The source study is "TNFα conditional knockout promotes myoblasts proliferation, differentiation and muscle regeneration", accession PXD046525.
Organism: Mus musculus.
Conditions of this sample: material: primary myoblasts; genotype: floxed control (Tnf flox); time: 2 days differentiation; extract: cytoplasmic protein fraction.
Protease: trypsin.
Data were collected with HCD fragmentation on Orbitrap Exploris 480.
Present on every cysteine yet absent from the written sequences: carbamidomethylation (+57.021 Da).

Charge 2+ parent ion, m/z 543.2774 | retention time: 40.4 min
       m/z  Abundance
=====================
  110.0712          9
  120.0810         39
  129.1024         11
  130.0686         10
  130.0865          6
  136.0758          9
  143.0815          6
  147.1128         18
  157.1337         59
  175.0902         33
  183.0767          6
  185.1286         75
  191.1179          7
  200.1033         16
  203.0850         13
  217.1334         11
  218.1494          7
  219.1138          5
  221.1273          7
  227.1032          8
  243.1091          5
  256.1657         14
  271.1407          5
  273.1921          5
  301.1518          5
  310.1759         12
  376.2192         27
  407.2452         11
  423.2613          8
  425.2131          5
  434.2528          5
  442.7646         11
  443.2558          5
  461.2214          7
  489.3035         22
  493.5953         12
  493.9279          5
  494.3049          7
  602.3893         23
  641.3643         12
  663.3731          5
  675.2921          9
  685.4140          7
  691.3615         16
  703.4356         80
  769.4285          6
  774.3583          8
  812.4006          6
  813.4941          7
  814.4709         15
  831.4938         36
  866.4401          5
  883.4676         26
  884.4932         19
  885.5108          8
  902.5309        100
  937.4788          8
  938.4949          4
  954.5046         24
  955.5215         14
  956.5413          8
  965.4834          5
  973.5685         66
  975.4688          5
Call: MANQFALYK
Estimated probability: 99%
Also possible: none found
Chemical formula: C50H76N12O13S
Calculated monoisotopic mass: 1084.5376 Da
Error: +2.5 ppm
Cleavages seen: 7 of 8
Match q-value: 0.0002
Protein match: Leucine-rich PPR motif-containing protein, mitochondrial (Lrpprc, Q6PB66)
Organism: Mus musculus
Measured neutral mass: 1084.540 Da
Stretches of unproven order: F5-A6
Fragment ions: 120.0810 is immonium F, 129.1024 is y(1)-18, 130.0865 is y(1)-17, 136.0758 is immonium Y, 147.1128 is y(1), 175.0902 is a(2), 203.0850 is b(2), 310.1759 is y(2), 423.2613 is y(3), 641.3643 is y(5), 769.4285 is y(6), 866.4401 is y(7)-17, 883.4676 is y(7), 937.4788 is y(8)-17, 954.5046 is y(8)